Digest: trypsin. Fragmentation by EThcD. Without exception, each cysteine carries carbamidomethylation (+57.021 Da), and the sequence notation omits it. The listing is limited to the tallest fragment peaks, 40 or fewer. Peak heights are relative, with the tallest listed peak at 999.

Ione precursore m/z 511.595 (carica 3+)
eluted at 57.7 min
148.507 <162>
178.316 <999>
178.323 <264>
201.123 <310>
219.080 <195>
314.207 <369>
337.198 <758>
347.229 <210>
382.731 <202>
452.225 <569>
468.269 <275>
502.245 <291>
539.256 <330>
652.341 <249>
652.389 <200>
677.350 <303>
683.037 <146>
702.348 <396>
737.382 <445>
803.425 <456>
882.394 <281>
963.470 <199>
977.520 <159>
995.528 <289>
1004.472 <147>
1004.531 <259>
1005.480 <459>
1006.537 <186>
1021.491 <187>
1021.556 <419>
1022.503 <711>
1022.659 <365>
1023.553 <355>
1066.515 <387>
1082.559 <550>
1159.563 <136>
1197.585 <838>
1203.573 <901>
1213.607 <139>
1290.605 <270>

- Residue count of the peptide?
  A total of 13 residues.

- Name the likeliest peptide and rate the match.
  YRDSLDDLAHSLK
Conf.: 99%
Competing matches: none

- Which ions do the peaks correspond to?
  201.123 SL internal, 337.198 c2, 347.229 y3, 452.225 c3, 468.269 z4, 539.256 c4, 652.341 c5, 652.389 z6, 677.350 z12(2+), 702.348 c12(2+), 882.394 c7, 995.528 z9, 1066.515 c9, 1082.559 z10, 1197.585 z11, 1203.573 c10, 1213.607 y11, 1290.605 c11